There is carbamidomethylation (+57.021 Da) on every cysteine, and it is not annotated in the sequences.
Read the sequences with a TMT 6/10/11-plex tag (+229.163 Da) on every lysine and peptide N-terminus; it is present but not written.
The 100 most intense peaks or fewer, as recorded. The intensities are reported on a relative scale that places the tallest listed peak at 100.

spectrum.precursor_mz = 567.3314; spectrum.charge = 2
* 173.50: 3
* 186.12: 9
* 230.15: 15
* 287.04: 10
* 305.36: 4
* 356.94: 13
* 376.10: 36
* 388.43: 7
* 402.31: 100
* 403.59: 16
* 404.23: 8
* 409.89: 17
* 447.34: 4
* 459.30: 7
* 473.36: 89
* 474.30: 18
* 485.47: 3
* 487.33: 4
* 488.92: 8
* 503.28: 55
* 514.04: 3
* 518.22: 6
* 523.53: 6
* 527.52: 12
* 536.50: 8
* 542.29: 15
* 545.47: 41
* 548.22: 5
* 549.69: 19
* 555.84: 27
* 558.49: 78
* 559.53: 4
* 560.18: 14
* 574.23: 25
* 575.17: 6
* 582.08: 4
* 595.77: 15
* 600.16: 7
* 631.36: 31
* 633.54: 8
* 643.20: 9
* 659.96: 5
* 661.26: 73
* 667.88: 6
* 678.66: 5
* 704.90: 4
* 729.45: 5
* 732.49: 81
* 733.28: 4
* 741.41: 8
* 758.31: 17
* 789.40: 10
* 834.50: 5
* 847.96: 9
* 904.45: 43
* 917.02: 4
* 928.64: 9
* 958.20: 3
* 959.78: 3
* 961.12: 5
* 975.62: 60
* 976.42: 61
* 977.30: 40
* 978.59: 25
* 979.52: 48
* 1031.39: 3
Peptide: GDTASPK (confidence 0.99)
Mods: only the fixed ones
Formula: C43[13C]8H86N10[15N]2O16
Monoisotopic mass: 1132.6494 Da
Precursor error: -1.0 ppm
Explained intensity: 50%
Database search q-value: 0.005
Precursor neutral mass: 1132.648 Da
Peaks accounted for:
376.10 → y1
473.36 → y2
560.18 → y3
631.36 → y4
732.49 → y5
287.04 → b1
402.31 → b2
503.28 → b3
574.23 → b4
661.26 → b5
758.31 → b6
542.29 → y3-18
643.20 → b5-18
558.49 → prec-18^2
474.30 → y2 M+1
575.17 → b4 M+1

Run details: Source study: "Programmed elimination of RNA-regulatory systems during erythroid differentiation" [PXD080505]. Organisms in this study: Homo sapiens and Mus musculus. Sample conditions: material: sorted blood reticulocytes; method: TMT multiplexed, SPS-MS3 with FAIMS; fraction: BPRP fraction 11. Peptides were generated by digestion with trypsin. Fragment ions were generated by CID. Fragment tolerance: 0.5 m/z.